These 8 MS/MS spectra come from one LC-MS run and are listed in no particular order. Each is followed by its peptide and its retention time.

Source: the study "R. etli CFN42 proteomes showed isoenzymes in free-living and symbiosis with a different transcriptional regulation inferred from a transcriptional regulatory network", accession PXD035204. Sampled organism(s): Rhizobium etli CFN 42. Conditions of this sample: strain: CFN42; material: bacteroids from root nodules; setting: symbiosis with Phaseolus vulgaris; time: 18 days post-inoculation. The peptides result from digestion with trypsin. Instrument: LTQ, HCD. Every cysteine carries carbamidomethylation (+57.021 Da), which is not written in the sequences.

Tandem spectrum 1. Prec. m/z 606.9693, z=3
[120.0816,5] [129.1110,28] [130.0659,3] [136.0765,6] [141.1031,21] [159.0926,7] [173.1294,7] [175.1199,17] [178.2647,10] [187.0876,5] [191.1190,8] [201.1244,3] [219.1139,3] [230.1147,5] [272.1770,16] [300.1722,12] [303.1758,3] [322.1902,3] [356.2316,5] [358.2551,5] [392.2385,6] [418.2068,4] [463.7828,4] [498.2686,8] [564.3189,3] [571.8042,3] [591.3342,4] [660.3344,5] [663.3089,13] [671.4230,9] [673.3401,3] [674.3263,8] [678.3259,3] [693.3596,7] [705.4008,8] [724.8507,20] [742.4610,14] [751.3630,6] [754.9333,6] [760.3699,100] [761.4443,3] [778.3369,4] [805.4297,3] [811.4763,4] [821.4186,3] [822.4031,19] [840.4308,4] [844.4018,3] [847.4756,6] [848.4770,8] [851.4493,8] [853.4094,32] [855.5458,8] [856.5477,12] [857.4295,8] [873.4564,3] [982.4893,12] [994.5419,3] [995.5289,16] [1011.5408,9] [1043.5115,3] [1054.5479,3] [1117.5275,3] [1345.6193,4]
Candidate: IWATWNLRN[Deamidated]ANSTDR, probability 95%
Annotation:
[120.0816,5] [?] [129.1110,28] [?] [130.0659,3] [?] [136.0765,6] [?] [141.1031,21] [?] [159.0926,7] [W immonium] [173.1294,7] [?] [175.1199,17] [y1] [178.2647,10] [?] [187.0876,5] [?] [191.1190,8] [?] [201.1244,3] [?] [219.1139,3] [?] [230.1147,5] [?] [272.1770,16] [a2] [300.1722,12] [b2] [303.1758,3] [?] [322.1902,3] [?] [356.2316,5] [?] [358.2551,5] [?] [392.2385,6] [?] [418.2068,4] [?] [463.7828,4] [?] [498.2686,8] [?] [564.3189,3] [?] [571.8042,3] [?] [591.3342,4] [?] [660.3344,5] [?] [663.3089,13] [y6] [671.4230,9] [?] [673.3401,3] [?] [674.3263,8] [y11^2] [678.3259,3] [?] [693.3596,7] [?] [705.4008,8] [?] [724.8507,20] [y12^2] [742.4610,14] [?] [751.3630,6] [y13-H2O^2] [754.9333,6] [?] [760.3699,100] [y13^2] [761.4443,3] [?] [778.3369,4] [y7] [805.4297,3] [?] [811.4763,4] [?] [821.4186,3] [?] [822.4031,19] [?] [840.4308,4] [?] [844.4018,3] [y14-H2O^2] [847.4756,6] [?] [848.4770,8] [?] [851.4493,8] [?] [853.4094,32] [y14^2] [855.5458,8] [?] [856.5477,12] [?] [857.4295,8] [?] [873.4564,3] [?] [982.4893,12] [?] [994.5419,3] [?] [995.5289,16] [?] [1011.5408,9] [?] [1043.5115,3] [?] [1054.5479,3] [?] [1117.5275,3] [?] [1345.6193,4] [?]
tR = 110.9 min

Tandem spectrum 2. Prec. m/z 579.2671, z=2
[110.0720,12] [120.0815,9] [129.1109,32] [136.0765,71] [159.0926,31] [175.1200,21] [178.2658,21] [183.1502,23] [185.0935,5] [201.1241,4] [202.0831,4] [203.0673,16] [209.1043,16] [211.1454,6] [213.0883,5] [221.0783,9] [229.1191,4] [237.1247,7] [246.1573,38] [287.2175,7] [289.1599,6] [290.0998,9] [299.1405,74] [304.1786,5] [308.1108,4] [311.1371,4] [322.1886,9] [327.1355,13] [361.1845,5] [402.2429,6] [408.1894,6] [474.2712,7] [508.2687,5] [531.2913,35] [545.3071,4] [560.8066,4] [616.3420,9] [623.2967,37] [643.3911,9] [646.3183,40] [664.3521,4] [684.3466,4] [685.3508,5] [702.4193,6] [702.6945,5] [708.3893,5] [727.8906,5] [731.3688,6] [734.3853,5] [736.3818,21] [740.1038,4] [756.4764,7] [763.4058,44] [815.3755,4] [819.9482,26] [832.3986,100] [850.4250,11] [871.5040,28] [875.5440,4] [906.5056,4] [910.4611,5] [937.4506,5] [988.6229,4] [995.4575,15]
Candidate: HALWDLNSDS, probability 99%
Annotation:
[110.0720,12] [H immonium] [120.0815,9] [?] [129.1109,32] [?] [136.0765,71] [?] [159.0926,31] [W immonium] [175.1200,21] [?] [178.2658,21] [?] [183.1502,23] [?] [185.0935,5] [?] [201.1241,4] [?] [202.0831,4] [?] [203.0673,16] [y2-H2O] [209.1043,16] [b2] [211.1454,6] [?] [213.0883,5] [?] [221.0783,9] [y2] [229.1191,4] [?] [237.1247,7] [?] [246.1573,38] [?] [287.2175,7] [?] [289.1599,6] [?] [290.0998,9] [y3-H2O] [299.1405,74] [?] [304.1786,5] [b3-H2O] [308.1108,4] [y3] [311.1371,4] [?] [322.1886,9] [b3] [327.1355,13] [?] [361.1845,5] [?] [402.2429,6] [?] [408.1894,6] [?] [474.2712,7] [?] [508.2687,5] [b4] [531.2913,35] [?] [545.3071,4] [?] [560.8066,4] [?] [616.3420,9] [?] [623.2967,37] [b5] [643.3911,9] [?] [646.3183,40] [?] [664.3521,4] [?] [684.3466,4] [?] [685.3508,5] [?] [702.4193,6] [?] [702.6945,5] [?] [708.3893,5] [a6] [727.8906,5] [?] [731.3688,6] [?] [734.3853,5] [?] [736.3818,21] [b6] [740.1038,4] [?] [756.4764,7] [?] [763.4058,44] [?] [815.3755,4] [?] [819.9482,26] [?] [832.3986,100] [?] [850.4250,11] [b7] [871.5040,28] [?] [875.5440,4] [?] [906.5056,4] [?] [910.4611,5] [?] [937.4506,5] [b8] [988.6229,4] [?] [995.4575,15] [?]
tR = 117.0 min

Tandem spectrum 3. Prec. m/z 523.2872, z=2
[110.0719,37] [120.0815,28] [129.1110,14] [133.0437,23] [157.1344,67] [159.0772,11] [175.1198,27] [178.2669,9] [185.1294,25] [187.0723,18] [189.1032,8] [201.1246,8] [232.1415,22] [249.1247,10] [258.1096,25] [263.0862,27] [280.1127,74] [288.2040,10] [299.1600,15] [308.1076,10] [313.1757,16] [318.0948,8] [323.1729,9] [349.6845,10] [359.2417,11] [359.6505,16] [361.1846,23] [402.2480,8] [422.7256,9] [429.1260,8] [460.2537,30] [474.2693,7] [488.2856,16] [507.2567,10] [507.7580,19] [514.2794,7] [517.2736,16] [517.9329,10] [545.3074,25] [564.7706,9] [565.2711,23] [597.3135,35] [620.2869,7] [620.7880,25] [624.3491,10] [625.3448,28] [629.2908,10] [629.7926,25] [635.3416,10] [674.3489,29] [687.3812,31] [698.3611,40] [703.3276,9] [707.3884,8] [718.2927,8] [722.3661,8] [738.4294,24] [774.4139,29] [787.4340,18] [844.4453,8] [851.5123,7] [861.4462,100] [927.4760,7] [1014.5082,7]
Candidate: ALSSGLN[Deamidated]NIR, probability 95%
Annotation:
[110.0719,37] [?] [120.0815,28] [?] [129.1110,14] [?] [133.0437,23] [?] [157.1344,67] [a2] [159.0772,11] [?] [175.1198,27] [y1] [178.2669,9] [?] [185.1294,25] [b2] [187.0723,18] [?] [189.1032,8] [?] [201.1246,8] [?] [232.1415,22] [?] [249.1247,10] [?] [258.1096,25] [?] [263.0862,27] [?] [280.1127,74] [?] [288.2040,10] [y2] [299.1600,15] [?] [308.1076,10] [?] [313.1757,16] [?] [318.0948,8] [?] [323.1729,9] [?] [349.6845,10] [?] [359.2417,11] [?] [359.6505,16] [?] [361.1846,23] [?] [402.2480,8] [y3] [422.7256,9] [?] [429.1260,8] [?] [460.2537,30] [?] [474.2693,7] [?] [488.2856,16] [?] [507.2567,10] [?] [507.7580,19] [?] [514.2794,7] [precursor-H2O^2] [517.2736,16] [y4] [517.9329,10] [?] [545.3074,25] [?] [564.7706,9] [?] [565.2711,23] [?] [597.3135,35] [?] [620.2869,7] [?] [620.7880,25] [?] [624.3491,10] [?] [625.3448,28] [?] [629.2908,10] [?] [629.7926,25] [?] [635.3416,10] [?] [674.3489,29] [?] [687.3812,31] [y6] [698.3611,40] [?] [703.3276,9] [?] [707.3884,8] [?] [718.2927,8] [?] [722.3661,8] [?] [738.4294,24] [?] [774.4139,29] [y7] [787.4340,18] [?] [844.4453,8] [?] [851.5123,7] [?] [861.4462,100] [y8] [927.4760,7] [?] [1014.5082,7] [?]
tR = 73.1 min

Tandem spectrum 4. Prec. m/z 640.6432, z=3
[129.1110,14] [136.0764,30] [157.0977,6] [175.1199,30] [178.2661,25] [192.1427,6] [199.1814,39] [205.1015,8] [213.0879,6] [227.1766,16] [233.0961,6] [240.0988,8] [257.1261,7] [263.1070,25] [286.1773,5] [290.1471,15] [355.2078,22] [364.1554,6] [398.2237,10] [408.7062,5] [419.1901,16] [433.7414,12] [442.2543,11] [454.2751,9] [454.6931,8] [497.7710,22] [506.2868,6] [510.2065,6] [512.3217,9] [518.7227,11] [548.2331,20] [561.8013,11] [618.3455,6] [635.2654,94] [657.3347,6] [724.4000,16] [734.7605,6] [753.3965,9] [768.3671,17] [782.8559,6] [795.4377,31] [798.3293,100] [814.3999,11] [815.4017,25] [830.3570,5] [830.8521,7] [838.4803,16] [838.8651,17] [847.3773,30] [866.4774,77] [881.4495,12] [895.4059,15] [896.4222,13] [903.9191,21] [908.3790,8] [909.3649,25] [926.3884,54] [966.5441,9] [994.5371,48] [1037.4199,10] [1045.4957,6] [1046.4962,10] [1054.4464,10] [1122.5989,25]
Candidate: ILERPDAAQQYSEEDR, probability 99%
Annotation:
[129.1110,14] [?] [136.0764,30] [Y immonium] [157.0977,6] [?] [175.1199,30] [y1] [178.2661,25] [?] [192.1427,6] [?] [199.1814,39] [a2] [205.1015,8] [?] [213.0879,6] [int(PD)] [227.1766,16] [b2] [233.0961,6] [?] [240.0988,8] [?] [257.1261,7] [int(QQ)] [263.1070,25] [?] [286.1773,5] [?] [290.1471,15] [y2] [355.2078,22] [?] [364.1554,6] [?] [398.2237,10] [b7^2] [408.7062,5] [?] [419.1901,16] [y3] [433.7414,12] [b8^2] [442.2543,11] [?] [454.2751,9] [?] [454.6931,8] [y7-H2O^2] [497.7710,22] [b9^2] [506.2868,6] [?] [510.2065,6] [?] [512.3217,9] [b4] [518.7227,11] [y8-H2O^2] [548.2331,20] [y4] [561.8013,11] [b10^2] [618.3455,6] [?] [635.2654,94] [y5] [657.3347,6] [?] [724.4000,16] [b6] [734.7605,6] [?] [753.3965,9] [?] [768.3671,17] [?] [782.8559,6] [y13^2] [795.4377,31] [b7] [798.3293,100] [y6] [814.3999,11] [?] [815.4017,25] [?] [830.3570,5] [?] [830.8521,7] [?] [838.4803,16] [a8] [838.8651,17] [y14-NH3^2] [847.3773,30] [y14^2] [866.4774,77] [b8] [881.4495,12] [?] [895.4059,15] [y15-NH3^2] [896.4222,13] [?] [903.9191,21] [y15^2] [908.3790,8] [y7-H2O] [909.3649,25] [y7-NH3] [926.3884,54] [y7] [966.5441,9] [a9] [994.5371,48] [b9] [1037.4199,10] [y8-NH3] [1045.4957,6] [?] [1046.4962,10] [?] [1054.4464,10] [y8] [1122.5989,25] [b10]
tR = 63.4 min

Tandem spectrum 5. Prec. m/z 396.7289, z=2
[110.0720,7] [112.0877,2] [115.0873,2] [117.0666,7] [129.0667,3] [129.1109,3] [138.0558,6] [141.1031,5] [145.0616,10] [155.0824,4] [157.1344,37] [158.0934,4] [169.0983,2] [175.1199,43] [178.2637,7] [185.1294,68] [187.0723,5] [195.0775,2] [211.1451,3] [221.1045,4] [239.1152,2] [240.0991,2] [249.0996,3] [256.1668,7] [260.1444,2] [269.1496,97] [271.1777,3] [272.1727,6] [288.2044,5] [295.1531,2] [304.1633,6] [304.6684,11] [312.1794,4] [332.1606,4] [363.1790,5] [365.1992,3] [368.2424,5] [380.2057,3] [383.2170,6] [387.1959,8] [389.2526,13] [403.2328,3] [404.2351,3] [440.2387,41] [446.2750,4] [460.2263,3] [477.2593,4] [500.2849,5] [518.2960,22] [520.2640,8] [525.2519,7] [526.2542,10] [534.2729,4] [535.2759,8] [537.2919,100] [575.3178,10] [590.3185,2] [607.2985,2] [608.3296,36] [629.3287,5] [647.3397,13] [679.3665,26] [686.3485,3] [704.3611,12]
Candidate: LAAPGAHR, probability 99%
Annotation:
[110.0720,7] [H immonium] [112.0877,2] [R-NH3 immonium] [115.0873,2] [?] [117.0666,7] [?] [129.0667,3] [int(GA)] [129.1109,3] [?] [138.0558,6] [?] [141.1031,5] [int(AP-CO)] [145.0616,10] [?] [155.0824,4] [int(PG)] [157.1344,37] [a2] [158.0934,4] [y1-NH3] [169.0983,2] [int(AP)] [175.1199,43] [y1] [178.2637,7] [?] [185.1294,68] [b2] [187.0723,5] [?] [195.0775,2] [?] [211.1451,3] [?] [221.1045,4] [?] [239.1152,2] [?] [240.0991,2] [?] [249.0996,3] [?] [256.1668,7] [b3] [260.1444,2] [?] [269.1496,97] [y5^2] [271.1777,3] [?] [272.1727,6] [?] [288.2044,5] [?] [295.1531,2] [y2-NH3] [304.1633,6] [?] [304.6684,11] [y6^2] [312.1794,4] [y2] [332.1606,4] [?] [363.1790,5] [int(PGAH)] [365.1992,3] [?] [368.2424,5] [?] [380.2057,3] [?] [383.2170,6] [y3] [387.1959,8] [?] [389.2526,13] [?] [403.2328,3] [?] [404.2351,3] [?] [440.2387,41] [y4] [446.2750,4] [?] [460.2263,3] [?] [477.2593,4] [?] [500.2849,5] [?] [518.2960,22] [?] [520.2640,8] [y5-NH3] [525.2519,7] [?] [526.2542,10] [?] [534.2729,4] [?] [535.2759,8] [?] [537.2919,100] [y5] [575.3178,10] [?] [590.3185,2] [?] [607.2985,2] [?] [608.3296,36] [y6] [629.3287,5] [?] [647.3397,13] [?] [679.3665,26] [y7] [686.3485,3] [?] [704.3611,12] [?]
tR = 28.4 min

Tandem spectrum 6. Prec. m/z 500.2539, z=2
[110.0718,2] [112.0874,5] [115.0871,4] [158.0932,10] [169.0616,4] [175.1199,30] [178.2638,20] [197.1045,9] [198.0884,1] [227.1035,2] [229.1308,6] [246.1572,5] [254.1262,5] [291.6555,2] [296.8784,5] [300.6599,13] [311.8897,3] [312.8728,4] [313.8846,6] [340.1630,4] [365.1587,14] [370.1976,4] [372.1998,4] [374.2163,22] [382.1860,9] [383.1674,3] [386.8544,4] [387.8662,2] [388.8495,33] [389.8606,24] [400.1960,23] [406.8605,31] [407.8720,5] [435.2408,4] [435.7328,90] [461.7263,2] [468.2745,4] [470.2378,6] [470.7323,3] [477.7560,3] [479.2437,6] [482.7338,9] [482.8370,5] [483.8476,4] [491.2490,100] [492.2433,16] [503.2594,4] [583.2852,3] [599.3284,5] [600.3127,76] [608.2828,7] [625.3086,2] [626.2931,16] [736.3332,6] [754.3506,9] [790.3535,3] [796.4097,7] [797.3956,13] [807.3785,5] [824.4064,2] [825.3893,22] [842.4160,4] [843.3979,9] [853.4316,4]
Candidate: EGGRPQ[Deamidated]QAR, probability 90%; EGGRPQQ[Deamidated]AR, probability 5%
Positional isomers that this scan does not fully resolve.
Annotation for the first candidate:
[110.0718,2] [?] [112.0874,5] [R-NH3 immonium] [115.0871,4] [?] [158.0932,10] [y1-NH3] [169.0616,4] [b2-H2O] [175.1199,30] [y1] [178.2638,20] [?] [197.1045,9] [?] [198.0884,1] [?] [227.1035,2] [int(PQ[Deamidated])] [229.1308,6] [y2-NH3] [246.1572,5] [y2] [254.1262,5] [?] [291.6555,2] [?] [296.8784,5] [?] [300.6599,13] [y5^2] [311.8897,3] [?] [312.8728,4] [?] [313.8846,6] [?] [340.1630,4] [?] [365.1587,14] [?] [370.1976,4] [y6-NH3^2] [372.1998,4] [a4] [374.2163,22] [y3] [382.1860,9] [b4-H2O] [383.1674,3] [b4-NH3] [386.8544,4] [?] [387.8662,2] [?] [388.8495,33] [?] [389.8606,24] [?] [400.1960,23] [b4] [406.8605,31] [?] [407.8720,5] [?] [435.2408,4] [?] [435.7328,90] [y8^2] [461.7263,2] [?] [468.2745,4] [?] [470.2378,6] [?] [470.7323,3] [?] [477.7560,3] [?] [479.2437,6] [?] [482.7338,9] [?] [482.8370,5] [?] [483.8476,4] [?] [491.2490,100] [precursor-H2O^2] [492.2433,16] [?] [503.2594,4] [y4] [583.2852,3] [y5-NH3] [599.3284,5] [?] [600.3127,76] [y5] [608.2828,7] [b6-H2O] [625.3086,2] [?] [626.2931,16] [b6] [736.3332,6] [?] [754.3506,9] [b7] [790.3535,3] [?] [796.4097,7] [y7-NH3] [797.3956,13] [a8] [807.3785,5] [b8-H2O] [824.4064,2] [?] [825.3893,22] [b8] [842.4160,4] [?] [843.3979,9] [?] [853.4316,4] [y8-NH3]
tR = 24.3 min

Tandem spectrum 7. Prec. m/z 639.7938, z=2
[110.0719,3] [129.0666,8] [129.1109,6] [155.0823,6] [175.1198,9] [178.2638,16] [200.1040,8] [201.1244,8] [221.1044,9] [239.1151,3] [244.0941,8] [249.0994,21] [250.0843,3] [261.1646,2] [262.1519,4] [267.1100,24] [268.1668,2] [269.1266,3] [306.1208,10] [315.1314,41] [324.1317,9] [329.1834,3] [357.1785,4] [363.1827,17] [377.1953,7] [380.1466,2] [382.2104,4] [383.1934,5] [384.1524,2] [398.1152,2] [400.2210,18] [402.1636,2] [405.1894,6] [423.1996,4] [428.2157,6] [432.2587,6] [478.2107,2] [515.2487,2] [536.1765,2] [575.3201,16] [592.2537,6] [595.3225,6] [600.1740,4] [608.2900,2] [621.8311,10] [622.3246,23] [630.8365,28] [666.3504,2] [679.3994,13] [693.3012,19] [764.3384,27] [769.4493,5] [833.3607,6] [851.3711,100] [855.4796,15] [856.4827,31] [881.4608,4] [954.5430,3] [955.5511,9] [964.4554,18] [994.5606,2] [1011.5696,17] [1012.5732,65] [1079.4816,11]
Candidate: AGADISATNN[Deamidated]GMR, probability 99%
Annotation:
[110.0719,3] [?] [129.0666,8] [b2] [129.1109,6] [?] [155.0823,6] [?] [175.1198,9] [y1] [178.2638,16] [?] [200.1040,8] [b3] [201.1244,8] [?] [221.1044,9] [?] [239.1151,3] [?] [244.0941,8] [int(GAD)] [249.0994,21] [?] [250.0843,3] [?] [261.1646,2] [?] [262.1519,4] [?] [267.1100,24] [?] [268.1668,2] [?] [269.1266,3] [?] [306.1208,10] [?] [315.1314,41] [b4] [324.1317,9] [?] [329.1834,3] [?] [357.1785,4] [int(GADI)] [363.1827,17] [y3] [377.1953,7] [?] [380.1466,2] [?] [382.2104,4] [?] [383.1934,5] [?] [384.1524,2] [?] [398.1152,2] [?] [400.2210,18] [a5] [402.1636,2] [int(ATNN[Deamidated])] [405.1894,6] [?] [423.1996,4] [?] [428.2157,6] [b5] [432.2587,6] [?] [478.2107,2] [y4] [515.2487,2] [b6] [536.1765,2] [?] [575.3201,16] [?] [592.2537,6] [y5] [595.3225,6] [?] [600.1740,4] [?] [608.2900,2] [?] [621.8311,10] [?] [622.3246,23] [?] [630.8365,28] [?] [666.3504,2] [?] [679.3994,13] [?] [693.3012,19] [y6] [764.3384,27] [y7] [769.4493,5] [?] [833.3607,6] [y8-H2O] [851.3711,100] [y8] [855.4796,15] [?] [856.4827,31] [?] [881.4608,4] [?] [954.5430,3] [?] [955.5511,9] [?] [964.4554,18] [y9] [994.5606,2] [?] [1011.5696,17] [?] [1012.5732,65] [?] [1079.4816,11] [y10]
tR = 50.5 min

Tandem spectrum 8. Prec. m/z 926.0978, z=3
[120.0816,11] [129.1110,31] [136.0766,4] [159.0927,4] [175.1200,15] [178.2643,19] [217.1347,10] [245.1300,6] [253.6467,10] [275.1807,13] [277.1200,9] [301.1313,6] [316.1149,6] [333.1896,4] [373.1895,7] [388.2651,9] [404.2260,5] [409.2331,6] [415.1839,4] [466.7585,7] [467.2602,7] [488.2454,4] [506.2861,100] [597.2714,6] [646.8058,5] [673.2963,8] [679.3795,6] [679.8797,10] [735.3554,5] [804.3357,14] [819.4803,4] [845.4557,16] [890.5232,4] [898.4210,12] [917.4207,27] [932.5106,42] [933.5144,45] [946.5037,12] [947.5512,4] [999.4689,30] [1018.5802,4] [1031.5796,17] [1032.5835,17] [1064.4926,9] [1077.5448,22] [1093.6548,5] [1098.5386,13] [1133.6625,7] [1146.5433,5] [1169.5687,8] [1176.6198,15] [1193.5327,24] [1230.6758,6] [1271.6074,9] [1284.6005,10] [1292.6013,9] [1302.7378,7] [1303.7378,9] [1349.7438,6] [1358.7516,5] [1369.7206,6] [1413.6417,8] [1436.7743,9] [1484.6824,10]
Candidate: PFQGGGEMIFEVAEDAVTYNDPPHR, probability 99%
Annotation:
[120.0816,11] [F immonium] [129.1110,31] [?] [136.0766,4] [Y immonium] [159.0927,4] [?] [175.1200,15] [y1] [178.2643,19] [?] [217.1347,10] [a2] [245.1300,6] [b2] [253.6467,10] [y4^2] [275.1807,13] [?] [277.1200,9] [int(FE)] [301.1313,6] [?] [316.1149,6] [int(AED)] [333.1896,4] [?] [373.1895,7] [b3] [388.2651,9] [?] [404.2260,5] [?] [409.2331,6] [y3] [415.1839,4] [int(VAED)] [466.7585,7] [?] [467.2602,7] [?] [488.2454,4] [?] [506.2861,100] [y4] [597.2714,6] [?] [646.8058,5] [?] [673.2963,8] [b7] [679.3795,6] [?] [679.8797,10] [?] [735.3554,5] [y6] [804.3357,14] [b8] [819.4803,4] [?] [845.4557,16] [?] [890.5232,4] [?] [898.4210,12] [y7] [917.4207,27] [b9] [932.5106,42] [?] [933.5144,45] [?] [946.5037,12] [?] [947.5512,4] [?] [999.4689,30] [y8] [1018.5802,4] [?] [1031.5796,17] [?] [1032.5835,17] [?] [1064.4926,9] [b10] [1077.5448,22] [?] [1093.6548,5] [?] [1098.5386,13] [y9] [1133.6625,7] [?] [1146.5433,5] [?] [1169.5687,8] [y10] [1176.6198,15] [?] [1193.5327,24] [b11] [1230.6758,6] [?] [1271.6074,9] [?] [1284.6005,10] [y11] [1292.6013,9] [b12] [1302.7378,7] [?] [1303.7378,9] [?] [1349.7438,6] [?] [1358.7516,5] [?] [1369.7206,6] [?] [1413.6417,8] [y12] [1436.7743,9] [?] [1484.6824,10] [y13]
tR = 169.7 min